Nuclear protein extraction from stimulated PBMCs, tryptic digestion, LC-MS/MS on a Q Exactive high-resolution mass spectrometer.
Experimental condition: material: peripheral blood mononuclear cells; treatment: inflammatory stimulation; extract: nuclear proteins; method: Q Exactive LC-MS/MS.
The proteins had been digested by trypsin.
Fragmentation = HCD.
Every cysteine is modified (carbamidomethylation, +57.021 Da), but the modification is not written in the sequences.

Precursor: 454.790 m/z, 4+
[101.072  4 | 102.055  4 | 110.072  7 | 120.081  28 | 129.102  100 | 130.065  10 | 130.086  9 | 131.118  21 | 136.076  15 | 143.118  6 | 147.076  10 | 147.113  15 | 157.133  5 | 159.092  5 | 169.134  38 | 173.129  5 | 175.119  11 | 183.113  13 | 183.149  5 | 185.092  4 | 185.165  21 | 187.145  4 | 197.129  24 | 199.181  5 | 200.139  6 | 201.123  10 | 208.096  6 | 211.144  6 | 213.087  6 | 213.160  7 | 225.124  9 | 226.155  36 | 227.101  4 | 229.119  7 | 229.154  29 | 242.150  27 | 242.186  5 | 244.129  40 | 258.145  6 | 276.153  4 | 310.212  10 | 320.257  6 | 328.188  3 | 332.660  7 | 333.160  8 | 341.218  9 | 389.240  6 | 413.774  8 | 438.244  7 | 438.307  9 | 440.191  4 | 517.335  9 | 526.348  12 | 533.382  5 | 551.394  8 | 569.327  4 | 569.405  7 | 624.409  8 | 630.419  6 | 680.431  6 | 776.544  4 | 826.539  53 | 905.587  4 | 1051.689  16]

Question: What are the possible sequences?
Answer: LQVLDPVPKPVIKIEK
Assignment confidence: confident, 99%

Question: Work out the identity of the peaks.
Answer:
ion	m/z
Q immonium	101.07
E immonium	102.06
y1-H2O	129.10
y1-NH3	130.09
y1	147.11
b2-NH3	225.12
b2	242.15
y2-H2O	258.15
y2	276.15
int PVI	310.21
int VLD	328.19
b3	341.22
y3	389.24
y7++	413.77
int KPVI	438.31
y4	517.34
y9++	526.35
int PVIKI	551.39
b5	569.33
y11++	624.41
y5	630.42
int PVIKIE	680.43
y7	826.54
y9	1051.69

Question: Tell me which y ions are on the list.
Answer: y1, y2, y3, y4, y5, y7, y9 and y11.